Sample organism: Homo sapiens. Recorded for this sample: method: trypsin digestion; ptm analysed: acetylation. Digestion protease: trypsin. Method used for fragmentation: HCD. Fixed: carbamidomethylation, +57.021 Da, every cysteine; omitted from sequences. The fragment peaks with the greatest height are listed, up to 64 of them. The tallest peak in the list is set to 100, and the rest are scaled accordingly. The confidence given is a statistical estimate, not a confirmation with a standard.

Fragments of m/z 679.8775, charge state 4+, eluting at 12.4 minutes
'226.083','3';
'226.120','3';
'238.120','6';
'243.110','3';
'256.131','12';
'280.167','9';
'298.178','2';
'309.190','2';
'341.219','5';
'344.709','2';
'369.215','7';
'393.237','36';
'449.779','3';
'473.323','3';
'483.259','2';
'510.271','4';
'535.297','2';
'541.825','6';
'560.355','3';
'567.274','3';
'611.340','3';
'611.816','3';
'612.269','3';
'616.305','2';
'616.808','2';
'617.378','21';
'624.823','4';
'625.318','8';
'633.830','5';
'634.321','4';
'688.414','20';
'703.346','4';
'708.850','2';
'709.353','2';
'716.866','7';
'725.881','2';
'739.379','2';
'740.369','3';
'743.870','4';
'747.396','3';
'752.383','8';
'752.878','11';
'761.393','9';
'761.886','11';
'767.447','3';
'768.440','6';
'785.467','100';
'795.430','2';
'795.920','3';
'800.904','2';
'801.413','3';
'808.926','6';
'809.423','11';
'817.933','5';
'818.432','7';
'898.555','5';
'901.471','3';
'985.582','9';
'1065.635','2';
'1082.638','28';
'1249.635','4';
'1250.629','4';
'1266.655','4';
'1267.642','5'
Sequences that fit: {"QNEKEKPQANVPSALPSLPAGSGLKR": "good, 90%"}
Mods: none | Formula: C117H198N36O38 | Theoretical neutral mass: 2715.4668 Da | Share of listed intensity explained: 86% | Species: Homo sapiens | Measured neutral mass: 2715.481 Da
What each peak is:
226.083,b2-17
226.120,int. PQ
238.120,int. PSA-18
243.110,b2
256.131,int. PSA
280.167,int. LPS-18
298.178,int. LPS
309.190,y6^2
344.709,y7^2
369.215,int. PSAL
393.237,y8^2
449.779,y9^2
473.323,y4
483.259,int. EKPQ
510.271,int. PQANV
541.825,y11^2
560.355,y5
612.269,b5-17
617.378,y6
624.823,b11-18^2
625.318,b11-17^2
633.830,b11^2
688.414,y7
716.866,b13-18^2
725.881,b13^2
739.379,b6-18
740.369,b6-17
752.383,b14-18^2
752.878,b14-17^2
761.393,b14^2
767.447,y8-18
768.440,y8-17
785.467,y8
808.926,b15-18^2
809.423,b15-17^2
817.933,b15^2
818.432,b15^2 iso1
898.555,y9
901.471,b17-17^2
985.582,y10
1082.638,y11
1249.635,b11-17
1250.629,b11-17 iso1
1266.655,b11